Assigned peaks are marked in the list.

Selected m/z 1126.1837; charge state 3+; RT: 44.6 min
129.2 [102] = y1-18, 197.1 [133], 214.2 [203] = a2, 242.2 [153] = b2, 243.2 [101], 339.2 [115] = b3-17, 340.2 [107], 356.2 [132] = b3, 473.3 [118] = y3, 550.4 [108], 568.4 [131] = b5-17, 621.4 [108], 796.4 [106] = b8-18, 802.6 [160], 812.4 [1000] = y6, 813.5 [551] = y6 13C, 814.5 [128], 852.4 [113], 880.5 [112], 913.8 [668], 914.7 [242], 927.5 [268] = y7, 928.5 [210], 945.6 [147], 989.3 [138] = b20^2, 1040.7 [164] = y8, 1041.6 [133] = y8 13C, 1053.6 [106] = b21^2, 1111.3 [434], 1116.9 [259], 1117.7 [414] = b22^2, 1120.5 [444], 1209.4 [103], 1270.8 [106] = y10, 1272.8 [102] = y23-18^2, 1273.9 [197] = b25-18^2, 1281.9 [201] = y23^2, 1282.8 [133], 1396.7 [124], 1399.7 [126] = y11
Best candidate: QLNQTASAPNHTADNGVGAEEETLDPNQYYK via the M+1 peak (confidence 40%); else QLNQTASAPNHTADN[+0.9840]GVGAEEETLDPNQYYK (confidence 40%); else QLNQTASAPN[+0.9840]HTADNGVGAEEETLDPNQYYK (confidence 5%); else something unlisted (confidence 15%)
From protein: Lysine--tRNA ligase (Kars1, Q99MN1) | Measured neutral mass: 3375.529 Da (M+1 peak)

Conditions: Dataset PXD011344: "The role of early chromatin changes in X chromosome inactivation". organism=Mus musculus. Experimental condition: strain: TX1072 female embryonic stem cell line or derived clone; material: embryonic stem cell nuclear extract; extract: anti-FLAG immunoprecipitation, on-bead digest. Protein cleavage by trypsin. The mass spectrometer used was Orbitrap Fusion, with HCD as the fragmentation method. MS2 resolution: low (0.5 m/z tolerance).